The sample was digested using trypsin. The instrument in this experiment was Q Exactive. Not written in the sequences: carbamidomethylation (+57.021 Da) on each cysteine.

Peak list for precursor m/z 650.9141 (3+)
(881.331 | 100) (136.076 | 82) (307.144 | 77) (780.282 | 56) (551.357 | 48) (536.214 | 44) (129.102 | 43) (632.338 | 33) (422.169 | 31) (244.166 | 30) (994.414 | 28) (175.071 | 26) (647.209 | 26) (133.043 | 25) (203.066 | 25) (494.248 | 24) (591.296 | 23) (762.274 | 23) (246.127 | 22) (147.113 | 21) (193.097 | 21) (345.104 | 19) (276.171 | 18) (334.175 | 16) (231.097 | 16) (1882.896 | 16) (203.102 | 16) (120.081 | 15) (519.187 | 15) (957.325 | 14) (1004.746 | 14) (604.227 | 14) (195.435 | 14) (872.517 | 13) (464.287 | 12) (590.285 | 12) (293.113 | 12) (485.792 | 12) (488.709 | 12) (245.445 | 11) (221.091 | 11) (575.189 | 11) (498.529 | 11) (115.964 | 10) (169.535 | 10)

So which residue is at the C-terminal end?
Lysine, symbol K.

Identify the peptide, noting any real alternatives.
- DSSCGTGYELTEDNDCK: 99%

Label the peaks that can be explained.
- 129.10: y1-H2O
- 133.04: immonium C(cam)
- 136.08: immonium Y
- 147.11: y1
- 175.07: a2
- 193.10: GY-CO internal
- 203.07: b2
- 203.10: TE-CO internal
- 221.09: GY internal
- 231.10: TE internal
- 293.11: YE internal
- 307.14: y2
- 345.10: DND internal
- 422.17: y3
- 488.71: y8-H2O++
- 519.19: y4-NH3
- 536.21: y4
- 647.21: b7-H2O
- 762.27: y6-H2O
- 780.28: y6
- 881.33: y7
- 957.33: b9
- 994.41: y8

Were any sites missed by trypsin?
Missed cleavages: none.